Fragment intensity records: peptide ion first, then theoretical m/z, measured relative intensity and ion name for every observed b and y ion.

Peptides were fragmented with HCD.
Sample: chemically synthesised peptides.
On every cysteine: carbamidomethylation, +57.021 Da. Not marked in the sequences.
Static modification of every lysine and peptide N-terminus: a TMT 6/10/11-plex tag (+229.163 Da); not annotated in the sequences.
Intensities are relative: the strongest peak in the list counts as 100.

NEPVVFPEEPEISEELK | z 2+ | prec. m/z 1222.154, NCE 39
344.213 , 50 = b1;
376.276 , 44 = y1;
473.256 , 100 = b2;
489.360 , 31 = y2;
570.308 , 32 = b3;
618.402 , 21 = y3;
669.377 , 75 = b4;
747.445 , 10 = y4;
768.445 , 73 = b5;
834.477 , 24 = y5;
915.514 , 36 = b6;
947.561 , 11 = y6;
1076.604 , 2 = y7;
1141.609 , 4 = b8;
1173.656 , 34 = y8;
1270.652 , 5 = b9;
1302.699 , 7 = y9;
1431.742 , 2 = y10;
1496.747 , 1 = b11;
1528.794 , 23 = y11;
1675.863 , 6 = y12;
1774.931 , 2 = y13

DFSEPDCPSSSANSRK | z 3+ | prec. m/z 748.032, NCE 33
266.692 , 1 = y2++;
310.208 , 3 = y3++;
345.197 , 59 = b1;
367.230 , 2 = y4++;
376.276 , 24 = y1;
402.748 , 3 = y5++;
446.264 , 4 = y6++;
489.780 , 4 = y7++;
492.266 , 21 = b2;
532.377 , 2 = y2;
533.296 , 3 = y8++;
579.298 , 26 = b3;
581.823 , 25 = y9++;
619.409 , 2 = y3;
661.838 , 100 = y10++;
708.340 , 84 = b4;
719.351 , 3 = y11++;
733.452 , 3 = y4;
767.878 , 41 = y12++;
804.489 , 3 = y5;
832.399 , 3 = y13++;
875.915 , 5 = y14++;
891.521 , 5 = y6;
920.420 , 52 = b6;
933.910 , 2 = b15++;
949.449 , 8 = y15++;
978.553 , 4 = y7;
1065.585 , 3 = y8;
1080.451 , 13 = b7;
1162.638 , 13 = y9;
1177.503 , 2 = b8;
1322.668 , 3 = y10;
1437.695 , 2 = y11;
1534.748 , 3 = y12

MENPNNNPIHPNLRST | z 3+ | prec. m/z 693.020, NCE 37
120.066 , 1 = y1;
344.193 , 5 = y6++;
361.211 , 11 = b1;
363.199 , 3 = y3;
412.722 , 15 = y7++;
476.283 , 4 = y4;
490.253 , 23 = b2;
517.791 , 7 = y9++;
590.326 , 6 = y5;
604.296 , 87 = b3;
687.378 , 100 = y6;
701.349 , 3 = b4;
815.392 , 17 = b5;
824.437 , 46 = y7;
929.435 , 14 = b6;
937.521 , 7 = y8;
1034.574 , 22 = y9;
1043.478 , 20 = b7;
1140.531 , 2 = b8;
1148.617 , 3 = y10;
1253.615 , 3 = b9;
1262.660 , 1 = y11

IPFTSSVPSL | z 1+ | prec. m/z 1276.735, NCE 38
219.134 , 2 = y2;
316.187 , 12 = y3;
343.254 , 100 = b1;
415.255 , 1 = y4;
440.307 , 6 = b2;
587.375 , 9 = b3;
688.423 , 10 = b4;
775.455 , 16 = b5;
862.487 , 25 = b6;
961.556 , 4 = b7

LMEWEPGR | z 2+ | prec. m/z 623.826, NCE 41
175.119 , 50 = y1;
232.140 , 3 = y2;
329.193 , 100 = y3;
343.254 , 35 = b1;
458.236 , 5 = y4;
474.295 , 25 = b2;
603.337 , 68 = b3;
644.315 , 20 = y5;
773.358 , 5 = y6;
789.417 , 21 = b4;
904.398 , 11 = y7;
918.459 , 14 = b5

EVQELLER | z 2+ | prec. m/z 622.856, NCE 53
175.119 , 86 = y1;
304.162 , 11 = y2;
359.213 , 100 = b1;
417.246 , 5 = y3;
458.281 , 60 = b2;
530.330 , 7 = y4;
586.340 , 52 = b3;
715.382 , 26 = b4;
828.466 , 1 = b5;
886.499 , 1 = y7

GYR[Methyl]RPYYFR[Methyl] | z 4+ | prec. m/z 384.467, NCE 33
189.135 , 38 = y1;
250.137 , 3 = y3++;
259.496 , 18 = b4+++;
287.192 , 17 = b1;
310.690 , 25 = b3++;
336.203 , 100 = y2;
346.201 , 5 = b6+++;
362.538 , 2 = y7+++;
388.740 , 4 = b4++;
400.556 , 10 = b7+++;
416.893 , 2 = y8+++;
449.578 , 3 = b8+++;
450.255 , 9 = b2;
458.245 , 14 = y6++;
499.266 , 86 = y3;
600.330 , 3 = b7++;
662.330 , 20 = y4;
759.382 , 23 = y5

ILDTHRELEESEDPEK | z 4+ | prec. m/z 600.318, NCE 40
301.689 , 75 = y3++;
343.254 , 22 = b1;
359.203 , 3 = y4++;
365.543 , 4 = b7+++;
376.276 , 94 = y1;
403.238 , 2 = b8+++;
405.240 , 2 = b5++;
446.252 , 7 = b9+++;
456.338 , 9 = b2;
483.290 , 9 = b6++;
489.266 , 4 = b10+++;
505.318 , 100 = y2;
518.277 , 2 = b11+++;
547.811 , 18 = b7++;
571.365 , 61 = b3;
602.371 , 98 = y3;
604.353 , 16 = b8++;
668.875 , 42 = b9++;
672.413 , 9 = b4;
717.398 , 9 = y4;
733.396 , 36 = b10++;
776.912 , 14 = b11++;
809.472 , 5 = b5;
841.433 , 10 = b12++;
846.441 , 1 = y5;
898.947 , 25 = b13++

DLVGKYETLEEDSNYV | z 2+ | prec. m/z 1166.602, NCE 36
281.150 , 9 = y2;
345.197 , 60 = b1;
458.281 , 41 = b2;
557.350 , 33 = b3;
614.371 , 10 = b4;
682.895 , 47 = b8++;
739.437 , 31 = b9++;
803.958 , 53 = b10++;
868.480 , 28 = b11++;
925.993 , 100 = b12++;
969.509 , 24 = b13++;
971.629 , 13 = b5;
1026.531 , 50 = b14++;
1108.062 , 5 = b15++;
1134.692 , 6 = b6;
1263.735 , 9 = b7;
1364.783 , 6 = b8;
1477.867 , 3 = b9;
1606.909 , 3 = b10

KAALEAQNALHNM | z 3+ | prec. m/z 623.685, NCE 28
150.058 , 2 = y1;
264.101 , 12 = y2;
294.218 , 2 = b1++;
329.736 , 2 = b2++;
365.255 , 7 = b3++;
401.160 , 41 = y3;
421.797 , 7 = b4++;
486.318 , 15 = b5++;
514.244 , 4 = y4;
521.837 , 7 = b6++;
585.866 , 23 = b7++;
642.887 , 48 = b8++;
678.406 , 100 = b9++;
734.948 , 58 = b10++;
803.477 , 4 = b11++;
971.629 , 2 = b5;
1468.889 , 1 = b10

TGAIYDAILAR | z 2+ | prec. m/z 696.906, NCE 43
175.119 , 66 = y1;
246.156 , 10 = y2;
331.218 , 15 = b1;
359.240 , 8 = y3;
388.239 , 14 = b2;
459.276 , 44 = b3;
472.324 , 6 = y4;
543.361 , 100 = y5;
572.361 , 55 = b4;
658.388 , 7 = y6;
735.424 , 10 = b5;
821.452 , 8 = y7;
850.451 , 76 = b6;
921.488 , 44 = b7;
934.536 , 4 = y8;
1005.573 , 3 = y9;
1034.572 , 10 = b8;
1062.594 , 10 = y10;
1147.656 , 2 = b9;
1218.693 , 4 = b10